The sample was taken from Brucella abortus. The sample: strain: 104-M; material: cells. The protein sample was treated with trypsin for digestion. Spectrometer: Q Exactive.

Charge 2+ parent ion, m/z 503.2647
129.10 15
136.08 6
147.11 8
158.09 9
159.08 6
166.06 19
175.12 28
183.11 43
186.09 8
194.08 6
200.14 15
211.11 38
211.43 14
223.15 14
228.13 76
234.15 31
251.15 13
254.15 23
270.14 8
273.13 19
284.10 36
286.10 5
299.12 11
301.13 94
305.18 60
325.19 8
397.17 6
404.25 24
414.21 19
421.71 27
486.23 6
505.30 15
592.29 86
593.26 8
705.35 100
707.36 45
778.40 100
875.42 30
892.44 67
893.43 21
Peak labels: y1 at 147.11; y2 at 234.15; y3 at 305.18; y4 at 404.25; y5 at 505.30; y7 at 707.36; y8 at 778.40; y9 at 892.44; b2 at 228.13; y1-H2O at 129.10; y9-NH3 at 875.42; b2-NH3 at 211.11; b4-NH3 at 397.17; a2 at 200.14; int(NA-CO) at 158.09; int(AS) at 159.08; int(NA) at 186.09
Best candidate: LNADSTVASK [99%]
Modifications: none
Formula: C41H72N12O17
Calculated mass: 1004.5138 Da
Precursor mass error: +1.0 ppm
Intensity explained: 47%
Species: Brucella abortus
Order taken from the database: D4-S5